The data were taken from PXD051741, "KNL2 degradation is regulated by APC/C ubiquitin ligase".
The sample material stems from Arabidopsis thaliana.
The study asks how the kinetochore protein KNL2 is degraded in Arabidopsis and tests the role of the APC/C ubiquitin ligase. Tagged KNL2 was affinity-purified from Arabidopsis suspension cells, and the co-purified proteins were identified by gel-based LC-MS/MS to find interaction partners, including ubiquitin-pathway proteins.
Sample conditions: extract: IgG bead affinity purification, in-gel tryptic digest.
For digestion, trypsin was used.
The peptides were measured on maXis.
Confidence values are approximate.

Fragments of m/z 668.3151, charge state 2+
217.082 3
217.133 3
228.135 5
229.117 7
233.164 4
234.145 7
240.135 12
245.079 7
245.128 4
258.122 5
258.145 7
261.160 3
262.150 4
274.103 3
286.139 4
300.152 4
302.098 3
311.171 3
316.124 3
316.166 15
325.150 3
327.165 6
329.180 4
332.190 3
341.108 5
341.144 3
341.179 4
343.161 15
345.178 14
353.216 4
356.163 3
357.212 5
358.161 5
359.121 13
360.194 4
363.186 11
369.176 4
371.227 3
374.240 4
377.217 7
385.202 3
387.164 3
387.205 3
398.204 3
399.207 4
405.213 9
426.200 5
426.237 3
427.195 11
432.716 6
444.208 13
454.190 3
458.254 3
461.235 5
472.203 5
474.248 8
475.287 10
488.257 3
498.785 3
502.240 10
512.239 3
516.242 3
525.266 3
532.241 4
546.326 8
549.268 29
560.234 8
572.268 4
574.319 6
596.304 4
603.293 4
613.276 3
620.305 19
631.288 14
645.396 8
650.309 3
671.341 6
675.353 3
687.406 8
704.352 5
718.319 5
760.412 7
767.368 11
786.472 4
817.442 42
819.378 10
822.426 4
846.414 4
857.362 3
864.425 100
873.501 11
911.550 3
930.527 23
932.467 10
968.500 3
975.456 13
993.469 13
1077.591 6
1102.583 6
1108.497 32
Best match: GGIDEPFAWESK, probability 0.99
Chemical formula: C61H86N14O20; Calculated monoisotopic mass: 1334.6143 Da; Intensity explained: 44%; Bonds covered: 8 of 11; Order taken from the database: G1-I3, S11-K12
Interpreted peaks:
- b3, 228.135
- y2, 234.145
- GID internal, 286.139
- PFA internal, 316.166
- b4-H2O, 325.150
- b4, 343.161
- y3-H2O, 345.178
- IDE internal, 358.161
- y3, 363.186
- AWE internal, 387.164
- y7²⁺, 432.716
- a5, 444.208
- b5-H2O, 454.190
- b5, 472.203
- y4-NH3, 532.241
- y4, 549.268
- y5, 620.305
- y11-NH3²⁺, 631.288
- PFAWES internal, 718.319
- y6, 767.368
- y7-H2O, 846.414
- y7, 864.425
- y8-H2O, 975.456
- y8, 993.469
- y9, 1108.497
Likely co-fragmented peptide: GSLFLGDVATQVK (2+), giving b3 258.145, y3 374.240, b4 405.213, y4 475.287, y5 546.326, y6 645.396, y8 817.442, y9 930.527, y10 1077.591